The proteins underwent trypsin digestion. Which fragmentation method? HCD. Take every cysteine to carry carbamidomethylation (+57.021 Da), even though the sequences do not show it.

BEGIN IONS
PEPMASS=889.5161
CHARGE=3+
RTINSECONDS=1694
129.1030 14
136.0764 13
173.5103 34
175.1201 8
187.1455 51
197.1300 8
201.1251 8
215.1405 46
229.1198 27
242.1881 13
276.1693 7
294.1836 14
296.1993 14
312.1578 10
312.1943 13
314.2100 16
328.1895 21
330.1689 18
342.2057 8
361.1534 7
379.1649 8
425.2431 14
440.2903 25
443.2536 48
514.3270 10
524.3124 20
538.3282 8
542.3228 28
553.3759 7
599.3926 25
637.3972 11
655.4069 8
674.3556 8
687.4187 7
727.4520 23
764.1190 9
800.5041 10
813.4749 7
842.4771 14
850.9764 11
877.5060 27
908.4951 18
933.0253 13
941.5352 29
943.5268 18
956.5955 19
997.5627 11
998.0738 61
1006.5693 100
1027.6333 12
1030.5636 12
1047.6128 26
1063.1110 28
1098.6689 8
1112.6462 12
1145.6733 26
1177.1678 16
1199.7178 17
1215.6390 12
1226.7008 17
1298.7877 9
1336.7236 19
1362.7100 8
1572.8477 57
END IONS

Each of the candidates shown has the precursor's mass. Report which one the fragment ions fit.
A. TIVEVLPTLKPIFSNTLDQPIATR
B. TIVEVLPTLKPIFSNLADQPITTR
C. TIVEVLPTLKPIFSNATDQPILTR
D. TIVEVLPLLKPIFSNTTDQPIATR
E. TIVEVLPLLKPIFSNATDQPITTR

Option C, TIVEVLPTLKPIFSNATDQPILTR.

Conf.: very strong
What each peak is:
y(1): 175.1201
a(2): 187.1455
b(2)-H2O: 197.1300
VE-CO internal: 201.1251
b(2): 215.1405
VE internal: 229.1198
LK internal: 242.1881
y(2): 276.1693
LPT-H2O internal: 294.1836
b(3)-H2O: 296.1993
LPT internal: 312.1943
b(3): 314.2100
VEV internal: 328.1895
IVE internal: 342.2057
b(4)-H2O: 425.2431
PTLK internal: 440.2903
b(4): 443.2536
a(5): 514.3270
b(5)-H2O: 524.3124
b(5): 542.3228
y(5): 599.3926
b(6)-H2O: 637.3972
b(6): 655.4069
y(6): 727.4520
y(7): 842.4771
y(15)++: 850.9764
y(8): 943.5268
y(18)-H2O++: 997.5627
y(18)++: 1006.5693
y(19)++: 1063.1110
y(20)++: 1112.6462
y(21)++: 1177.1678
y(11): 1215.6390
y(22)++: 1226.7008
y(12): 1362.7100
y(14): 1572.8477